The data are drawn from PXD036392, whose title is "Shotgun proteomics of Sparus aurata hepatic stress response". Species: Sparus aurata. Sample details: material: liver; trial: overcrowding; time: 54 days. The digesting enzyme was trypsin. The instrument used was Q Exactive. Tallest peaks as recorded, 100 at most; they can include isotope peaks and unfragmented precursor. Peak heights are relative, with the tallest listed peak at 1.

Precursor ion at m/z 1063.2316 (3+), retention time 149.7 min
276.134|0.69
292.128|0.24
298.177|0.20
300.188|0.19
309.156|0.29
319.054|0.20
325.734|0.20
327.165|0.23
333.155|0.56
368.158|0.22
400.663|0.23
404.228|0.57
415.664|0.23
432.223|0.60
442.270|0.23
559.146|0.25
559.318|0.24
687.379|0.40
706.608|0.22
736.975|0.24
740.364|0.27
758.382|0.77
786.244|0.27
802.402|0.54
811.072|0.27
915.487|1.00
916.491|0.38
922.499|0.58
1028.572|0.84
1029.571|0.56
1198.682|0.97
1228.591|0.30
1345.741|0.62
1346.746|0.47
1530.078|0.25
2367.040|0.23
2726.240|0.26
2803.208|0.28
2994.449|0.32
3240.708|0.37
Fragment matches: 559.318 = y5, 687.379 = y6, 802.402 = y7, 915.487 = y8, 1028.572 = y9, 1198.682 = y11, 1345.741 = y12, 276.134 = b2, 333.155 = b3, 432.223 = b4, 758.382 = b7, 1228.591 = b12, 740.364 = b7-H2O, 404.228 = a4, 292.128 = internal QY, 298.177 = internal VPT, 309.156 = internal PTQ-H2O, 327.165 = internal PTQ, 368.158 = internal YFG, 916.491 = y8 13C, 1029.571 = y9 13C, 1346.746 = y12 13C
Rank 1: FQGVPTQPGQTSPLLQYFGILLDQGQLNK
Certainty: fairly high
Competing matches: none found
PTMs: none
Elemental formula: C146H227N37O43
Monoisotopic mass: 3186.6713 Da
Mass error: +0.5 ppm
Share of listed intensity explained: 70%
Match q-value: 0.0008
Organism: Sparus aurata